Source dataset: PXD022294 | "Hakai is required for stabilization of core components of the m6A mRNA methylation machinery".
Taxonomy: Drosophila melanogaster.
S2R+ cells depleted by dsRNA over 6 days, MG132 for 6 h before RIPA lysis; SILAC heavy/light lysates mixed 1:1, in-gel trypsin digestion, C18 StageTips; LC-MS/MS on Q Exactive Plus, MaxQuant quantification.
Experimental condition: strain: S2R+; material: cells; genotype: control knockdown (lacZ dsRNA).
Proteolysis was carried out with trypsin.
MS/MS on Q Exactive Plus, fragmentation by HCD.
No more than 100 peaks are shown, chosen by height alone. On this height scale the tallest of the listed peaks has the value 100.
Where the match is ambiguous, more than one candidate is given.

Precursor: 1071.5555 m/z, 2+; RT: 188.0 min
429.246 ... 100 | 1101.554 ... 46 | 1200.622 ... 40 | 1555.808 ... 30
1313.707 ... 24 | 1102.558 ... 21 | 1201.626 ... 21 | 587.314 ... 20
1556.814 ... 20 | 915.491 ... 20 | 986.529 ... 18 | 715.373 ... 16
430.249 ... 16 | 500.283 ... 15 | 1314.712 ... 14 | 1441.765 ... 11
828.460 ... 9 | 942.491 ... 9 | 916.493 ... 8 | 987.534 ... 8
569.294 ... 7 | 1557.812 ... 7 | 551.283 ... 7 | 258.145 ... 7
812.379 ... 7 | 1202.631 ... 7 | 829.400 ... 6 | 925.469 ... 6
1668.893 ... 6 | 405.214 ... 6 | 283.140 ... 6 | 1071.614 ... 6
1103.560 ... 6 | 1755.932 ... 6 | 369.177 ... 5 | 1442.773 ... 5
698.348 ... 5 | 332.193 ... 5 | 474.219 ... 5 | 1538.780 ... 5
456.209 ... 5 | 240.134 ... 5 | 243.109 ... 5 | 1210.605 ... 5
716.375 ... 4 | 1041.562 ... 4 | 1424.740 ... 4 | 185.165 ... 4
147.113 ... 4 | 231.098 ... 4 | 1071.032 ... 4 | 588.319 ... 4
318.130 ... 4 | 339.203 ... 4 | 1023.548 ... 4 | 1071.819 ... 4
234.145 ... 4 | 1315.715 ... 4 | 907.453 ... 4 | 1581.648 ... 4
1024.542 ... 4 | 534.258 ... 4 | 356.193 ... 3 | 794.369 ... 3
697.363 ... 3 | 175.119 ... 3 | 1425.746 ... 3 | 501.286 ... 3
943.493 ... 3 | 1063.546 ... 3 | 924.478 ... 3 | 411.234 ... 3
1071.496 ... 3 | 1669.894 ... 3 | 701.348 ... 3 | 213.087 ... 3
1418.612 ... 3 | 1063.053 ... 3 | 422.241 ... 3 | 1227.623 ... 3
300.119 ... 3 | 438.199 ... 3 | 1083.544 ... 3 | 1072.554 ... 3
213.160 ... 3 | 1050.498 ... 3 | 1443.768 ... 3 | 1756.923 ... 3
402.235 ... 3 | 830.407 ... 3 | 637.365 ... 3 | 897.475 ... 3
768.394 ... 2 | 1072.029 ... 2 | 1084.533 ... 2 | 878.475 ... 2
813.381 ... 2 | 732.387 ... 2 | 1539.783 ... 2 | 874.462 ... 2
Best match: GVTESINQLVDASIQSAPGQK
Confidence: near certain, 99%
Mods: none; Chemical formula: C90H152N26O34; Calculated mass: 2141.0964 Da; Share of listed intensity explained: 87%; Backbone bonds with an ion: 16 of 20; Observed mass: 2141.096 Da; Stretches of unproven order: G1-T3, I6-N7, G19-Q20
Labelled peaks:
| m/z | ion |
|---|---|
| 147.113 | y1 |
| 185.165 | internal LV-28 |
| 213.087 | internal TE-18 |
| 213.160 | internal LV |
| 231.098 | internal TE |
| 240.134 | b3-18 |
| 243.109 | internal NQ |
| 258.145 | b3 |
| 283.140 | internal PGQ |
| 300.119 | internal TES-18 |
| 318.130 | internal TES |
| 332.193 | y3 |
| 356.193 | internal INQ |
| 369.177 | b4-18 |
| 411.234 | y4-18 |
| 429.246 | y4 |
| 430.249 | y4 13C |
| 456.209 | b5-18 |
| 474.219 | b5 |
| 500.283 | y5 |
| 501.286 | y5 13C |
| 551.283 | y11(2+) |
| 569.294 | b6-18 |
| 697.363 | y7-18 |
| 698.348 | y7-17 |
| 701.348 | b7 |
| 715.373 | y7 |
| 716.375 | y7 13C |
| 812.379 | b8-17 |
| 813.381 | b8-17 13C |
| 828.460 | y8 |
| 829.400 | b8 |
| 830.407 | b8 13C |
| 878.475 | y17(2+) |
| 897.475 | y9-18 |
| 915.491 | y9 |
| 916.493 | y9 13C |
| 924.478 | b9-18 |
| 925.469 | b9-17 |
| 942.491 | b9 |
| 943.493 | b9 13C |
| 986.529 | y10 |
| 987.534 | y10 13C |
| 1023.548 | b10-18 |
| 1041.562 | b10 |
| 1063.053 | p-17(2+) |
| 1063.546 | p-17(2+) 13C |
| 1083.544 | y11-18 |
| 1084.533 | y11-17 |
| 1101.554 | y11 |
| 1102.558 | y11 13C |
| 1103.560 | y11 13C2 |
| 1200.622 | y12 |
| 1201.626 | y12 13C |
| 1202.631 | y12 13C2 |
| 1210.605 | b12-17 |
| 1227.623 | b12 |
| 1313.707 | y13 |
| 1314.712 | y13 13C |
| 1315.715 | y13 13C2 |
| 1424.740 | y14-17 |
| 1425.746 | y14-17 13C |
| 1441.765 | y14 |
| 1442.773 | y14 13C |
| 1443.768 | y14 13C2 |
| 1538.780 | b15-17 |
| 1539.783 | b15-17 13C |
| 1555.808 | b15 |
| 1556.814 | b15 13C |
| 1557.812 | b15 13C2 |
| 1668.893 | y16 |
| 1669.894 | y16 13C |
| 1755.932 | y17 |
| 1756.923 | y17 13C |